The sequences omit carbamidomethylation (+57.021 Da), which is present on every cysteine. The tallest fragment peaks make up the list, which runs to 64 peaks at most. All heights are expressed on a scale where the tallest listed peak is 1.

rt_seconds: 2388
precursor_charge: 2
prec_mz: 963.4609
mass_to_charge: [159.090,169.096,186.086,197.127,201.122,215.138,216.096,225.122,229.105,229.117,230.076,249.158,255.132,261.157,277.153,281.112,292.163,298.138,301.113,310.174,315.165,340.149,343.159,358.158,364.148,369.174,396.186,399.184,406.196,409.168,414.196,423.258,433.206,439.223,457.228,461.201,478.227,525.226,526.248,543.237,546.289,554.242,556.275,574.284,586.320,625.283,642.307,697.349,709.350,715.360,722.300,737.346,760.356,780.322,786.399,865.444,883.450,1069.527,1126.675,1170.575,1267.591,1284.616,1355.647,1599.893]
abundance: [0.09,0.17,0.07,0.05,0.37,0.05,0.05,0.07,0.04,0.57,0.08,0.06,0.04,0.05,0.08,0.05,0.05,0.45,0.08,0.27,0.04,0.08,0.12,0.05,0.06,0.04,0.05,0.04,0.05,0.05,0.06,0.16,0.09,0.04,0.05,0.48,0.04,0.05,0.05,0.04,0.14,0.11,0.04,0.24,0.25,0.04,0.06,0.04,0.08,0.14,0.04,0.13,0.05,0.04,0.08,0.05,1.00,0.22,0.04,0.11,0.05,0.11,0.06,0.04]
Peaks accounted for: y2 = 310.174, y3 = 423.258, y4 = 586.320, y5 = 715.360, y6 = 786.399, y7 = 883.450, y8 = 1069.527, y9 = 1170.575, y10 = 1284.616, y11 = 1355.647, b2 = 229.117, b4 = 457.228, b6 = 642.307, y2-H2O = 292.163, y5-H2O = 697.349, y7-H2O = 865.444, y10-NH3 = 1267.591, b5-NH3 = 554.242, b6-NH3 = 625.283, a2 = 201.122, internal PA = 169.096, internal NA = 186.086, internal NT = 216.096, internal DN = 230.076, internal YL-CO = 249.158, internal YL = 277.153, internal PAE = 298.138, internal DNA = 301.113, internal ELD-H2O = 340.149, internal LDN = 343.159, internal ELD = 358.158, internal AEY = 364.148, internal EYL = 406.196, internal LDNA = 414.196, internal PAEY = 461.201, internal PAEYL = 574.284, internal PAEYLY = 737.346, W immonium = 159.090
Suggested sequence: VELDNANTWPAEYLYK
Probability: 99%
PTMs: none; Formula: C89H128N20O28; Intensity explained: 82%; Bond coverage: 12 of 15; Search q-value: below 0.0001; Source protein: DUF493 family protein (Fjoh_0133, A5FNQ0); Protein positions: 18-33; Protein's organism: Flavobacterium johnsoniae

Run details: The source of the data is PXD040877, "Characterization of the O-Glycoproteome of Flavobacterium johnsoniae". Species: Flavobacterium johnsoniae UW101. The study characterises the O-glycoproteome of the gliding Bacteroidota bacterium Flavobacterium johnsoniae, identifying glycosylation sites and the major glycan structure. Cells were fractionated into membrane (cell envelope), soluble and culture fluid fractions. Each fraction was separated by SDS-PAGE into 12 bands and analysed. Sample details: strain: UW101; material: soluble fraction; extract: SDS-PAGE gel bands, trypsin digest. For digestion, trypsin was used. Analysis was carried out on Orbitrap Fusion Lumos.